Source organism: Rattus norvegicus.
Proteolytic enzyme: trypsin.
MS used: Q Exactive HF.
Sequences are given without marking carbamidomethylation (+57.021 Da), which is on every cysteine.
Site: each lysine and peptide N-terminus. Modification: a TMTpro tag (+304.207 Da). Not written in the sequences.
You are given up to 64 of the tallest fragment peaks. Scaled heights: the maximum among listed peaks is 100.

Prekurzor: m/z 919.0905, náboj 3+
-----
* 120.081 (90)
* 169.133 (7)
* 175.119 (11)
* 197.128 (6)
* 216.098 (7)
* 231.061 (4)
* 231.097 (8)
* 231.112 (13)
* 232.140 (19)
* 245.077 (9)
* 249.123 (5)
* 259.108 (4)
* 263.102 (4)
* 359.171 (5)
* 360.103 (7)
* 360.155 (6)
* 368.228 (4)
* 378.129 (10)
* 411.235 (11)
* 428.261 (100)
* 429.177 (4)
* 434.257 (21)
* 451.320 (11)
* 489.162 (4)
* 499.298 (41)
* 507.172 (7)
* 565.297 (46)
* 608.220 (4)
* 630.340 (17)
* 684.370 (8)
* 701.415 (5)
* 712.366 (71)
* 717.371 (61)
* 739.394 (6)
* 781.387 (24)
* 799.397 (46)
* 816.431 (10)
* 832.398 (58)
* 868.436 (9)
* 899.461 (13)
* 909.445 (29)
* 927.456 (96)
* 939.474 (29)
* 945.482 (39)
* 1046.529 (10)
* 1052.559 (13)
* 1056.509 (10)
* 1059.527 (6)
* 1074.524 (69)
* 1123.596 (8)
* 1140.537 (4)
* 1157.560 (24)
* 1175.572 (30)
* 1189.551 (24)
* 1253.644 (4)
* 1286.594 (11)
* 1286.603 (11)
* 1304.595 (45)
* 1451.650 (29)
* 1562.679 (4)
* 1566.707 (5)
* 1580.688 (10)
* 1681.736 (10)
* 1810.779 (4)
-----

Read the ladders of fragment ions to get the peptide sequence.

The uncharged mass of the precursor at m/z 919.0905 (3+) is 2754.250 Da.

y series, read from the C-terminus, beginning at water plus a proton (19.018):
y1 175.119: +156.101 = R
y2 232.140: +57.021 = G
y4 428.261: +196.121 = a gap that may be P + V (this step gives no order)
y5 499.298: +71.037 = A
y6 630.340: +131.042 = M
y7 717.371: +87.031 = S
y8 832.398: +115.027 = D
y9 945.482: +113.084 = L/I
y11 1189.551: +244.069 = a gap that may be D + E, or M(+15.99) + P (this step gives no order)
y13 1451.650: +262.099 = a gap that may be D + F, or M + M (this step gives no order)
y14 1580.688: +129.038 = E
MH+ - last y ion: 1174.57 = unidentified residues

b series read N-terminus first; origin at a proton (1.007):
b1 434.257: +433.250 = E with the terminal +304.21
b2 565.297: +131.040 = M
b3 712.366: +147.069 = F
b4 799.397: +87.031 = S
b5 927.456: +128.059 = Q
b6 1074.524: +147.068 = F
b7 1175.572: +101.048 = T
b? 1566.707: +391.135 = unidentified residues
b? 1681.736: +115.029 = D
b? 1810.779: +129.043 = E

Combined: EMFSQFTE[gap 262.099]DELDSMA[gap 196.121]GR. These steps give only the mass of each gap. L is written for L/I.

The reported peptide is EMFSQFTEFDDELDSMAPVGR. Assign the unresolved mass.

FD accounts for the 262.099 gap (calc. 262.095).
PV accounts for the 196.121 gap (calc. 196.121).
The peptide's calculated mass is 2754.248 Da.

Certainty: 99%
Fragment annotation:
* 175.119 = y1+
* 232.140 = y2+
* 428.261 = y4+
* 499.298 = y5+
* 630.340 = y6+
* 717.371 = y7+
* 832.398 = y8+
* 945.482 = y9+
* 1189.551 = y11+
* 1451.650 = y13+
* 1580.688 = y14+
* 434.257 = b1+
* 565.297 = b2+
* 712.366 = b3+
* 799.397 = b4+
* 927.456 = b5+
* 1074.524 = b6+
* 1175.572 = b7+
* 1566.707 = b10+
* 1681.736 = b11+
* 1810.779 = b12+
* 411.235 = y4-NH3+
* 1562.679 = y14-H2O+
* 781.387 = b4-H2O+
* 909.445 = b5-H2O+
* 1056.509 = b6-H2O+
* 1157.560 = b7-H2O+
* 1286.603 = b8-H2O+
* 684.370 = a3+
* 899.461 = a5+
* 1046.529 = a6+
* 169.133 = internal-PV-CO
* 197.128 = internal-PV
* 216.098 = internal-SQ
* 231.061 = internal-DD
* 231.097 = internal-TE
* 231.112 = internal-FT-H2O
* 245.077 = internal-DE
* 249.123 = internal-FT
* 263.102 = internal-FD
* 360.103 = internal-DDE
* 378.129 = internal-FDD
* 507.172 = internal-EFDD
* 120.081 = Imm-F